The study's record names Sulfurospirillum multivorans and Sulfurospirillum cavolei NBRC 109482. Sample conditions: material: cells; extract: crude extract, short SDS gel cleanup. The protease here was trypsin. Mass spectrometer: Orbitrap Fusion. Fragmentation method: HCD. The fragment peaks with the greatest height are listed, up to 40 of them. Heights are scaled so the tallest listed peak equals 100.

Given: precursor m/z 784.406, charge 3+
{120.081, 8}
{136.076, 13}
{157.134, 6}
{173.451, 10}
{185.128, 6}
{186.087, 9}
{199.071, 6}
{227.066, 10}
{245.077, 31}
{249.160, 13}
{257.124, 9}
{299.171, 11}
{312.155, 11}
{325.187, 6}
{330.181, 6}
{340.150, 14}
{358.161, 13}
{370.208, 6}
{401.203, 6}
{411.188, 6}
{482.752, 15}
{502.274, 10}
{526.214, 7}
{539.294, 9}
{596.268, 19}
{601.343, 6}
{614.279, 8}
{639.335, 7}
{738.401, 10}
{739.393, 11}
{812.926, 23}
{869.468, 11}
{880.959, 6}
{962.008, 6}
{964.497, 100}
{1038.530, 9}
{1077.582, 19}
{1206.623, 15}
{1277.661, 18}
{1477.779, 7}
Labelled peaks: 964.497 y8, 245.077 b2, 812.926 y14(2+), 1077.582 y9, 596.268 b6-H2O, 1277.661 y11, 1206.623 y10, 482.752 y8(2+), 340.150 b3-H2O, 358.161 b3, 869.468 y15(2+), 739.393 y13(2+), 299.171 IAN internal, 738.401 y6, 227.066 b2-H2O, 502.274 y4, 539.294 y9(2+), 257.124 ANA internal, 186.087 AN internal, 120.081 Imm-F, 614.279 b6, 639.335 y11(2+), 526.214 b5-NH3, 1477.779 y13, 185.128 IA internal, 411.188 b4-H2O, 962.008 y17(2+), 370.208 IANA internal, 157.134 IA-CO internal, 401.203 SLAE internal, 601.343 y5
Best match: EDIANAIFSLAELPEHVNVNR
Reliability: very high
Modifications: none
Monoisotopic mass: 2350.1917 Da
Share of listed intensity explained: 85%
Backbone bonds with an ion: 13 of 20
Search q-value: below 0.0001
Protein: Short-chain dehydrogenase/reductase subgroup 5 family protein (SMUL_0460, A0AA86ALL1)
Location: 212-232
Species: Sulfurospirillum multivorans
Observed mass: 2350.196 Da
Stretches of unproven order: E1-D2, N5-A6, S9-L10, P14-E15, N18-R21